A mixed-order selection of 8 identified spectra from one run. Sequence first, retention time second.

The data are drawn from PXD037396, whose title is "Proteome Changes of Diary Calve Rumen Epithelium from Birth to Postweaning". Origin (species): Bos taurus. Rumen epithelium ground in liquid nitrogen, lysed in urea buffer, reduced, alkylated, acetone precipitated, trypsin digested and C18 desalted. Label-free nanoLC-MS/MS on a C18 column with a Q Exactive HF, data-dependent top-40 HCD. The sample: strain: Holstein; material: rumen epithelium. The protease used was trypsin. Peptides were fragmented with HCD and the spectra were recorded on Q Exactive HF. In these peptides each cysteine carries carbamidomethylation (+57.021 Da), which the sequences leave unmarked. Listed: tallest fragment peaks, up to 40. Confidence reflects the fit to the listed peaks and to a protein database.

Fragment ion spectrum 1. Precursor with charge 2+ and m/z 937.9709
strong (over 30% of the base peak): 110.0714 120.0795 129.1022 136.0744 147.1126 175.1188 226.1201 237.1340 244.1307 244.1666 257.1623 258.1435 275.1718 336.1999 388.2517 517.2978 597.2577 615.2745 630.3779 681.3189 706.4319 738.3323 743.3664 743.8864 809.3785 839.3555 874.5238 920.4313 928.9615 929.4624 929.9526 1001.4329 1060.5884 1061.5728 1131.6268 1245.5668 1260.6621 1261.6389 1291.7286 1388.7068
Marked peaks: 129.1022 (y1-H2O) | 147.1126 (y1) | 244.1307 (internal DK) | 257.1623 (y2-H2O) | 258.1435 (y2-NH3) | 275.1718 (y2) | 388.2517 (y3) | 517.2978 (y4) | 597.2577 (b5-H2O) | 615.2745 (b5) | 630.3779 (y5) | 928.9615 (parent-H2O 2+) | 929.4624 (parent-NH3 2+) | 1001.4329 (b8) | 1060.5884 (y8) | 1131.6268 (y9) | 1245.5668 (b10) | 1260.6621 (y10) | 1388.7068 (y11)
Match: ENDKQEAWMLIELQK (0.99)
tR = 48.3 min

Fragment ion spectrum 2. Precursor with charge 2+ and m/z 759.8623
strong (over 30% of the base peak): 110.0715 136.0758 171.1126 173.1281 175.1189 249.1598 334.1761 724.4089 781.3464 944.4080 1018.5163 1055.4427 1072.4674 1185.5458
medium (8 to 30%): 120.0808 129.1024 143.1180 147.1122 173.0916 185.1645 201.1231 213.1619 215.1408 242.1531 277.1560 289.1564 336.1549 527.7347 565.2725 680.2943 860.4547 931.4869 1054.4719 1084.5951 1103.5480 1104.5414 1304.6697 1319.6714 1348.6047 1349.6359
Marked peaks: 120.0808 (imm. F) | 136.0758 (imm. Y) | 143.1180 (a2) | 171.1126 (b2) | 175.1189 (y1) | 249.1598 (internal YL-CO) | 277.1560 (internal YL) | 334.1761 (b3) | 527.7347 (y8-H2O 2+) | 565.2725 (y4) | 680.2943 (y5) | 781.3464 (y6) | 944.4080 (y7) | 1055.4427 (y8-NH3) | 1072.4674 (y8) | 1185.5458 (y9) | 1348.6047 (y10)
Match: AVYLQYTDENFR (0.99)
tR = 38.1 min

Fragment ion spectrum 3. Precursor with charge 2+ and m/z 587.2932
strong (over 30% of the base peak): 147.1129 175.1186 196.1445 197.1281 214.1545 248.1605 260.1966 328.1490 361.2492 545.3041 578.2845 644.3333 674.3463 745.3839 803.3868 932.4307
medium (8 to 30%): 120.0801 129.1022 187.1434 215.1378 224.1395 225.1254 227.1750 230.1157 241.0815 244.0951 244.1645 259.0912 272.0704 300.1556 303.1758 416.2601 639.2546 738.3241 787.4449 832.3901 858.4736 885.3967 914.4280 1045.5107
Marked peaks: 175.1186 (y1) | 214.1545 (a2) | 224.1395 (b2-H2O) | 225.1254 (b2-NH3) | 241.0815 (internal EE-H2O) | 259.0912 (internal EE) | 303.1758 (y2) | 416.2601 (y3) | 545.3041 (y4) | 578.2845 (parent-H2O 2+) | 674.3463 (y5) | 803.3868 (y6) | 914.4280 (y7-H2O) | 932.4307 (y7) | 1045.5107 (y8)
Match: QLEEEELQR (0.99)
tR = 18.0 min

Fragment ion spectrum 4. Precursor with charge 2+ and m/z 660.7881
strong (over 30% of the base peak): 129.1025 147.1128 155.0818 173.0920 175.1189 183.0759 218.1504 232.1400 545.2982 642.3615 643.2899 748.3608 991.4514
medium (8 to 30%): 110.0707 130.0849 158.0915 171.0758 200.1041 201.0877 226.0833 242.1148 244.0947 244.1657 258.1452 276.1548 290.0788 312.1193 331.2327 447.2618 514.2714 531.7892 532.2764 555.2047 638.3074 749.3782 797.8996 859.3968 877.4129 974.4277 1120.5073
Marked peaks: 129.1025 (y1-H2O) | 130.0849 (y1-NH3) | 147.1128 (y1) | 173.0920 (a2) | 183.0759 (b2-H2O) | 201.0877 (b2) | 218.1504 (y2) | 226.0833 (internal EN-H2O) | 244.0947 (internal EN) | 290.0788 (internal EC) | 312.1193 (b3-H2O) | 331.2327 (y3) | 555.2047 (b5-H2O) | 748.3608 (y6) | 859.3968 (y7-H2O) | 877.4129 (y7) | 974.4277 (y8-NH3) | 991.4514 (y8) | 1120.5073 (y9)
Match: EAENECEQLAK (0.99)
tR = 12.1 min

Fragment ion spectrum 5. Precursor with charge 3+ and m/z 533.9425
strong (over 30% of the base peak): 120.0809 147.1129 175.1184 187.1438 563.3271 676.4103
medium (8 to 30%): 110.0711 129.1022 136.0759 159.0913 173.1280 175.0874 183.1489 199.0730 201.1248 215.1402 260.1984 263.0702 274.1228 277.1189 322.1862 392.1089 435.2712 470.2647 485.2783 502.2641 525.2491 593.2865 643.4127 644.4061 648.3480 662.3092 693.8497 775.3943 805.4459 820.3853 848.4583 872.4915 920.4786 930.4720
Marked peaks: 110.0711 (imm. H) | 120.0809 (imm. F) | 129.1022 (y1-H2O) | 147.1129 (y1) | 187.1438 (a2) | 201.1248 (y2-NH3) | 215.1402 (b2) | 525.2491 (y4) | 593.2865 (y9 2+) | 662.3092 (y5) | 775.3943 (y6)
Match: TLSLCHIIHFCAK (0.99)
tR = 40.4 min

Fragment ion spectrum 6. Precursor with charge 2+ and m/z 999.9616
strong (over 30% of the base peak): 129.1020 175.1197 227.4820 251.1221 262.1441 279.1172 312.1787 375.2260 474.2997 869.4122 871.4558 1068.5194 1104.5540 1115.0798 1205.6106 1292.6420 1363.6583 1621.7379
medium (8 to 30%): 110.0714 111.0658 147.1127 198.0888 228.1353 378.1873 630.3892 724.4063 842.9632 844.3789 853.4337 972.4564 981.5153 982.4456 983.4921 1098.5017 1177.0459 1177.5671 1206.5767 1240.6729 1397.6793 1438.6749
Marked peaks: 129.1020 (y1-H2O) | 147.1127 (y1) | 251.1221 (a2) | 262.1441 (y2) | 279.1172 (b2) | 375.2260 (y3) | 378.1873 (b3) | 474.2997 (y4) | 630.3892 (y6) | 1104.5540 (y10) | 1205.6106 (y11) | 1292.6420 (y12) | 1363.6583 (y13) | 1621.7379 (y15)
Match: MFVEEASTGQECGVVLDK (0.99)
tR = 36.8 min

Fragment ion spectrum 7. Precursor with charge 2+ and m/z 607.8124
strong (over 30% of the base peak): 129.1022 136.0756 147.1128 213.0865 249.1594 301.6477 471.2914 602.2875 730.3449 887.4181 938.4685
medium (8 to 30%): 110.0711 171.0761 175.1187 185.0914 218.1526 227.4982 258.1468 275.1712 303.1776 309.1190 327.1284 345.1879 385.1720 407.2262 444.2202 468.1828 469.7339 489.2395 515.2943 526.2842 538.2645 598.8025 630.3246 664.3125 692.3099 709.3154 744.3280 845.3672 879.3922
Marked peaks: 110.0711 (imm. H) | 129.1022 (y1-H2O) | 136.0756 (imm. Y) | 147.1128 (y1) | 249.1594 (a2) | 258.1468 (y2-NH3) | 275.1712 (y2) | 469.7339 (y9 2+) | 471.2914 (y4) | 526.2842 (y10 2+) | 598.8025 (parent-H2O 2+) | 744.3280 (b7) | 938.4685 (y9)
Match: YLGGTHDPVQK (0.99)
tR = 12.4 min

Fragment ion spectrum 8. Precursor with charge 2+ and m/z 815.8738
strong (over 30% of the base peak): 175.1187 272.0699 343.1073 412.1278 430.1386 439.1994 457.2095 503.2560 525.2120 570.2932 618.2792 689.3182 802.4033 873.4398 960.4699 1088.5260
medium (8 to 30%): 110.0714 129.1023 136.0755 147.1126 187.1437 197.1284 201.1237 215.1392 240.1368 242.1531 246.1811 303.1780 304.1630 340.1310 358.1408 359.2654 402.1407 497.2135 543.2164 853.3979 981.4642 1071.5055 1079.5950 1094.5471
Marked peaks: 175.1187 (y1) | 201.1237 (internal SL) | 272.0699 (b2) | 303.1780 (y2) | 343.1073 (b3) | 402.1407 (a4) | 412.1278 (b4-H2O) | 430.1386 (b4) | 503.2560 (y4) | 525.2120 (b5-H2O) | 543.2164 (b5) | 618.2792 (y5) | 689.3182 (y6) | 802.4033 (y7) | 873.4398 (y8) | 960.4699 (y9) | 1071.5055 (y10-NH3) | 1088.5260 (y10)
Match: [Gln->pyro-Glu]-QCASLQSAIADAEQR (0.99)
tR = 49.2 min